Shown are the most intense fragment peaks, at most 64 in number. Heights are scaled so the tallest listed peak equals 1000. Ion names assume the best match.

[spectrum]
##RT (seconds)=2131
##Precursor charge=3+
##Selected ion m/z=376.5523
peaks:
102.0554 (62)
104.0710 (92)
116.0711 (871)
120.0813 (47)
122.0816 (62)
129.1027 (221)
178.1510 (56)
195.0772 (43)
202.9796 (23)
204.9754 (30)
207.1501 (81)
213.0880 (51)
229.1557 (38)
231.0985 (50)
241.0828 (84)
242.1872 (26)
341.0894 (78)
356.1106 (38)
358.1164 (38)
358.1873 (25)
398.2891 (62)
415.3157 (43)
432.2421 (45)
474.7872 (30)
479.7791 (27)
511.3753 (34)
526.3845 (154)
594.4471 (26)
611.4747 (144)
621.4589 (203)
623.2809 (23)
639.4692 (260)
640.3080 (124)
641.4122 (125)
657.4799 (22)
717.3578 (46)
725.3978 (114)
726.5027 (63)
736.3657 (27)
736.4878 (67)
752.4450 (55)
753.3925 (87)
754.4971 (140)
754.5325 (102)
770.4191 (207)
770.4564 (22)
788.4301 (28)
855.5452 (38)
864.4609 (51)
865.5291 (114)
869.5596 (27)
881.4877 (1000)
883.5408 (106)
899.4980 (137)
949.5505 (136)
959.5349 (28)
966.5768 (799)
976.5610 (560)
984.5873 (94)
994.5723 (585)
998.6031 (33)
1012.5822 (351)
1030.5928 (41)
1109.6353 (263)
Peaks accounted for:
116.07: y1 +P
229.16: y2 +L
754.53: y6
869.56: y7 +D
998.60: y8 +E
899.50: b7
1012.58: b8 +L
241.08: b2-18
356.11: b3-18
640.31: b5-18
753.39: b6-18
881.49: b7-18
994.57: b8-18
102.06: a1
231.10: a2
984.59: a8
242.19: internal-LK
398.29: internal-KRL
511.38: internal-RLKL
526.38: internal-KRLK
Suggested sequence: EEDKRLKLP - 99%
PTMs: none
Error: +0.4 ppm
Protein: Pre-mRNA-splicing factor SYF2 (SYF2, O95926)
Protein positions: 57-65
Organism: Homo sapiens

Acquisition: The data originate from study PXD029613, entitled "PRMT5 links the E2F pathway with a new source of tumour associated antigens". Sample species: Homo sapiens. Conditions of this sample: strain: HCT116; material: colon cancer cells. The spectra come from peptides that were not subjected to protease digestion. Instrument used: Orbitrap Fusion Lumos.